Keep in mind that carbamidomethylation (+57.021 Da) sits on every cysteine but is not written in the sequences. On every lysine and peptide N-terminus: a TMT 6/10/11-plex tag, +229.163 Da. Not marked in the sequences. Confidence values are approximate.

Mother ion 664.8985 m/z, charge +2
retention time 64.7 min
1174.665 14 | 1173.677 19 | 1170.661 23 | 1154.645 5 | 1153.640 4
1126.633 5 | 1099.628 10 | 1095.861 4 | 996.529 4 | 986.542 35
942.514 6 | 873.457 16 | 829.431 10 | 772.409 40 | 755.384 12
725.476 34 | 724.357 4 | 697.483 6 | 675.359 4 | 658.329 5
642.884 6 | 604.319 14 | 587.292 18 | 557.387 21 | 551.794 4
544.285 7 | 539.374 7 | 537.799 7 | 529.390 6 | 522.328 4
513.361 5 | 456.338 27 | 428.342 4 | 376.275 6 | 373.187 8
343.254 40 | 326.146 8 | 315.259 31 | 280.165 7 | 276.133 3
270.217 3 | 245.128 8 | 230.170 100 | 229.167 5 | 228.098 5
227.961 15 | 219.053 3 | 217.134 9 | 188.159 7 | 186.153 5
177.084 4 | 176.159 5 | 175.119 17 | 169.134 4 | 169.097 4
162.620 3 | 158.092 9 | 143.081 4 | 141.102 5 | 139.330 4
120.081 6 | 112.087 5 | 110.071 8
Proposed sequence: ILTPAPFQGR (confidence 99%)
Error: +0.7 ppm
Bond coverage: 6 of 9
Order taken from the database: P6-G9
Annotated peaks: R-NH3 immonium = 112.087; F immonium = 120.081; int PA-CO = 141.102; y1-NH3 = 158.092; int PA = 169.097; y1 = 175.119; int PF-CO = 217.134; intact tag = 230.170; int PF = 245.128; int FQ = 276.133; a1 = 315.259; b1 = 343.254; int PFQ = 373.187; a2 = 428.342; b2 = 456.338; a3 = 529.390; b3-H2O = 539.374; b3 = 557.387; y5-NH3 = 587.292; y5 = 604.319; y6-NH3 = 658.329; y6 = 675.359; a5 = 697.483; b5 = 725.476; y7-NH3 = 755.384; y7 = 772.409; y8 = 873.457; y9 = 986.542

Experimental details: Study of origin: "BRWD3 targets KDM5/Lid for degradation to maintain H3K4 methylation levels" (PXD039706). The sample is from Drosophila melanogaster. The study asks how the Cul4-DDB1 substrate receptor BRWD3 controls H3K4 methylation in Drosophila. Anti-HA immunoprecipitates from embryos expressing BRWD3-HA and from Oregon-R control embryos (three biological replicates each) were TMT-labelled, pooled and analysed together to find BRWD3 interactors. Sample details: material: embryos; time: 18-24 h after egg laying; extract: anti-HA immunoprecipitation; mixed conditions: BRWD3-HA IP and Oregon-R control IP, 3 replicates each. Enzyme used for proteolysis: trypsin. Instrument = Orbitrap Fusion; fragmentation = HCD.